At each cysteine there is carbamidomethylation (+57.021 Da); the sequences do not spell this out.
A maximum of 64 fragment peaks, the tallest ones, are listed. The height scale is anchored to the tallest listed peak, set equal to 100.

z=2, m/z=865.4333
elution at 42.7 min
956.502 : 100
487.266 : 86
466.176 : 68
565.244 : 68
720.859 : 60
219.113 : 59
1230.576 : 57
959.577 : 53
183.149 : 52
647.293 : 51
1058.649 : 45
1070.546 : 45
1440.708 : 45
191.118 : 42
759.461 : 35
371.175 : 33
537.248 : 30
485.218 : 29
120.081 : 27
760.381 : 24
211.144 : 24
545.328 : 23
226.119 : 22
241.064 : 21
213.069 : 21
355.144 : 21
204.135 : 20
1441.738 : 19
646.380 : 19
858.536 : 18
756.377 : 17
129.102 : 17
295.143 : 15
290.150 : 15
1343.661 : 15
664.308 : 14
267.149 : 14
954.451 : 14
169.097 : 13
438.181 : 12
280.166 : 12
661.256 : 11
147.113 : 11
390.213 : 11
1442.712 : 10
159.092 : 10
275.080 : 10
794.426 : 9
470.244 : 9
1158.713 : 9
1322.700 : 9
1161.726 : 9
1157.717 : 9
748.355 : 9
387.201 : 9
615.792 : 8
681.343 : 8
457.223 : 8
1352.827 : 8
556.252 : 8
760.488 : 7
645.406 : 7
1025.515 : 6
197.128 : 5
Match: AFAPICNPVLCPWGK
Chance of being right: 99%
Modified residues: only the fixed ones
Bond coverage: 12 of 14
From protein: S-formylglutathione hydrolase (ESD, P10768)
Residues: 171-185
Species: Homo sapiens
Measured neutral mass: 1728.852 Da
Peaks accounted for:
ion	m/z
y(8)	956.50
y(4)	487.27
y(12)++	720.86
b(2)	219.11
y(10)	1230.58
internal PI-CO	183.15
y(5)	647.29
y(9)	1070.55
y(12)	1440.71
a(2)	191.12
internal PIC	371.18
internal PICN	485.22
F immonium	120.08
y(6)	760.38
internal PI	211.14
y(2)	204.14
y(13)++	756.38
y(1)-H2O	129.10
b(3)	290.15
y(11)	1343.66
internal AP	169.10
y(1)	147.11
y(3)	390.21
W immonium	159.09
internal CN	275.08
y(4)-NH3	470.24
b(4)	387.20
y(10)++	615.79
internal PICNPV	681.34
internal PV	197.13

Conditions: The sample is from Homo sapiens. The sample: run type: fraction series; strain: Hep3B; material: cells; health: hepatocellular carcinoma; method: Q Exactive, data-dependent LC-MS/MS; fraction: fraction 19. Dissociation method: HCD.